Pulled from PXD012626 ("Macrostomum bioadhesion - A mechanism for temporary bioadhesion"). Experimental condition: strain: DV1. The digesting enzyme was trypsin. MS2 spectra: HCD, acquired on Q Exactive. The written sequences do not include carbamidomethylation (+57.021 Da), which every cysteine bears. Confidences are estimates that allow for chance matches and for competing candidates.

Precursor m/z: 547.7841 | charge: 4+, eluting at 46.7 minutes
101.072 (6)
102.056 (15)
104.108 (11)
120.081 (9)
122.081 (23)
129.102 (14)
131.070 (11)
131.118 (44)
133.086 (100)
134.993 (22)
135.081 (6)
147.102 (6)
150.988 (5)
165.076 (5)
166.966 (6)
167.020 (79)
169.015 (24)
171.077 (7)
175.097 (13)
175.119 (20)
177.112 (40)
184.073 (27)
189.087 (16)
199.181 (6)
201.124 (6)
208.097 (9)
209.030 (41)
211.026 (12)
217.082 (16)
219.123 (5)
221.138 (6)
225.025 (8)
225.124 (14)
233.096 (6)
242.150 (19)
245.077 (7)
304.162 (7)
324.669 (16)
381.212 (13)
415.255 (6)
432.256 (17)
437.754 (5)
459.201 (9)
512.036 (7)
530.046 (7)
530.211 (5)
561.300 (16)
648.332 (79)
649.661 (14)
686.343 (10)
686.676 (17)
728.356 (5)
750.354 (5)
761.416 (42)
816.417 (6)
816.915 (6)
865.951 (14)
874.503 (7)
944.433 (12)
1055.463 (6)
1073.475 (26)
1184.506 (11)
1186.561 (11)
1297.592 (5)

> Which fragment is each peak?
- immonium Q, 101.072
- immonium E, 102.056
- y1, 175.119
- b2-NH3, 225.124
- b2, 242.150
- y2, 304.162
- y5²⁺, 324.669
- y6²⁺, 381.212
- y3, 432.256
- y7²⁺, 437.754
- y4, 561.300
- y5, 648.332
- y16³⁺, 649.661
- y6, 761.416
- y13²⁺, 816.417
- y13²⁺ M+1, 816.915
- y14²⁺, 865.951
- y7, 874.503
- b11-NH3, 1297.592

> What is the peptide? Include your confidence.
LQSEVDRLEDELLSEKER
Confidence in the match: 0.99

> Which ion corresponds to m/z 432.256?
Assignment for m/z 432.256: y3, i.e. the last 3 residues (KER), charge 1+.

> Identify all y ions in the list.
y1, y2, y3, y4, y5, y6, y7, y13, y14 and y16.

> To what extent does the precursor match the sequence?
From the calculated m/z, 547.7828, an error of +2.5 ppm follows.

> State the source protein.
Tropomyosin (BOX15_Mlig001652g4, A0A267GDX8), residues 249 to 266 (shared; other genes: 3).